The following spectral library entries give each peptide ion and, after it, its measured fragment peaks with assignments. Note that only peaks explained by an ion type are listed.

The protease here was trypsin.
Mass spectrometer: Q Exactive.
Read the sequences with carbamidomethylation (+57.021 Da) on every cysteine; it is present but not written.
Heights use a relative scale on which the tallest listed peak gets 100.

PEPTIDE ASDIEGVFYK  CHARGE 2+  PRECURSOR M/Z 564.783
120.081  77 imm F, 129.103  42 y1-H2O, 130.087  28 y1-NH3, 136.076  100 imm Y, 141.066  40 b2-H2O, 147.113  62 y1
159.076  37 b2, 175.071  8 internal SD-CO, 187.071  16 internal EG, 201.123  70 internal DI-CO, 203.066  13 internal SD, 229.118  13 internal DI
247.144  8 internal VF, 256.093  80 b3-H2O, 268.129  8 internal EGV-H2O, 274.104  47 b3, 286.140  80 internal EGV, 300.155  10 internal IEG
304.167  27 internal GVF, 310.176  91 y2, 415.184  25 internal DIEG, 457.245  71 y3, 613.335  56 y5, 742.375  80 y6
855.464  25 y7
Certainty: almost certain

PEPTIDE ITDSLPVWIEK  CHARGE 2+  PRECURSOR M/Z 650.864
129.103  52 y1-H2O, 130.087  19 y1-NH3, 147.113  33 y1, 159.092  100 imm W, 187.144  47 a2, 197.129  90 b2-H2O
215.140  34 b2, 258.145  18 y2-H2O, 276.156  18 y2, 383.208  69 internal PVW, 389.240  15 y3, 399.187  19 b4-H2O
496.294  20 internal LPVW, 575.320  41 y4, 771.439  65 y6
Certainty: almost certain

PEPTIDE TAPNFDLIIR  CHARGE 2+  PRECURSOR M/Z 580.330
120.081  57 imm F, 145.098  57 a2, 173.093  11 b2, 175.120  39 y1, 184.108  14 internal PN-CO, 212.103  50 internal PN
262.120  8 internal NF, 271.177  9 y2-NH3, 288.204  15 y2, 376.186  7 internal FDL, 401.288  21 y3, 474.200  15 internal PNFD
514.372  73 y4, 587.282  7 internal PNFDL, 629.398  40 y5, 776.469  71 y6, 873.481  19 y7-NH3, 890.511  100 y7
987.564  67 y8
Certainty: almost certain

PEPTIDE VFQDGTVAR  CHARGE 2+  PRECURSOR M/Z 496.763
101.071  10 imm Q, 120.081  100 imm F, 175.119  11 y1, 219.149  37 a2, 246.156  9 y2, 503.300  56 y5
618.319  31 y6, 728.366  14 y7-H2O, 729.353  16 b7-H2O, 746.377  23 y7
Certainty: almost certain

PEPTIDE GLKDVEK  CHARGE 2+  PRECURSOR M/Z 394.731
101.107  3 imm K, 102.056  9 imm E, 129.103  100 y1-H2O, 130.087  34 y1-NH3, 143.118  75 a2, 147.113  31 y1
171.113  5 b2, 187.108  11 internal DV-CO, 215.103  10 internal DV, 244.130  10 internal KD, 258.145  21 y2-H2O, 276.156  14 y2
343.199  10 internal KDV, 344.148  3 internal DVE, 375.225  14 y3, 414.236  13 b4, 472.242  9 y4-H2O, 485.311  5 a5
490.252  36 y4, 513.304  8 b5, 600.338  5 y5-H2O, 618.348  39 y5, 731.432  3 y6, 788.454  5 precursor
Certainty: almost certain

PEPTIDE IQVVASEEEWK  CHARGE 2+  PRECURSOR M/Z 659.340
129.103  17 y1-H2O, 147.113  17 y1, 159.078  4 internal AS, 159.092  13 imm W, 171.150  6 internal VV-CO, 199.144  5 internal VV
217.083  4 internal SE, 225.124  18 b2-NH3, 228.132  3 internal QV, 242.150  100 b2, 259.092  8 internal EE, 333.192  41 y2
341.219  8 b3, 346.125  6 internal SEE, 444.221  7 y3-H2O, 462.230  7 y3, 475.166  8 internal SEEE, 591.276  8 y4
807.349  10 y6, 878.387  32 y7, 977.446  24 y8, 1076.529  16 y9
Certainty: almost certain